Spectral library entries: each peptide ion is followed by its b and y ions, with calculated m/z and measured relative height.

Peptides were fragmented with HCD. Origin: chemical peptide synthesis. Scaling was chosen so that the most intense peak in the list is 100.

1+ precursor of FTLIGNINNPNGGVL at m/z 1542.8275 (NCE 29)
```text
- m=362.207 i=8 "b3"
- m=475.292 i=7 "b4"
- m=556.309 i=100 "y6"
- m=646.356 i=13 "b6"
- m=670.352 i=27 "y7"
- m=759.440 i=25 "b7"
- m=784.395 i=16 "y8"
- m=873.483 i=8 "b8"
- m=987.526 i=26 "b9"
- m=1068.543 i=10 "y11"
- m=1411.733 i=6 "b14"
```

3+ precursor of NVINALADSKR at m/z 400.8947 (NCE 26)
```text
- m=175.119 i=12 "y1"
- m=195.627 i=11 "y3 2+"
- m=214.119 i=28 "b2"
- m=288.659 i=14 "y5 2+"
- m=327.203 i=3 "b3"
- m=345.201 i=7 "y6 2+"
- m=380.719 i=16 "y7 2+"
- m=390.246 i=6 "y3"
- m=437.741 i=63 "y8 2+"
- m=494.283 i=100 "y9 2+"
- m=505.273 i=17 "y4"
- m=512.283 i=5 "b5"
- m=543.817 i=5 "y10 2+"
- m=576.310 i=60 "y5"
- m=689.394 i=32 "y6"
- m=760.431 i=35 "y7"
- m=874.474 i=13 "y8"
```

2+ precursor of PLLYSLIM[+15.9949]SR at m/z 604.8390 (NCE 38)
```text
- m=175.119 i=9 "y1"
- m=211.144 i=100 "b2"
- m=262.151 i=5 "y2"
- m=324.228 i=24 "b3"
- m=409.186 i=4 "y3"
- m=443.229 i=1 "y7 2+"
- m=487.292 i=2 "b4"
- m=522.270 i=10 "y4"
- m=574.324 i=1 "b5"
- m=635.354 i=10 "y5"
- m=722.387 i=23 "y6"
- m=885.450 i=25 "y7"
- m=998.534 i=20 "y8"
- m=1111.618 i=6 "y9"
```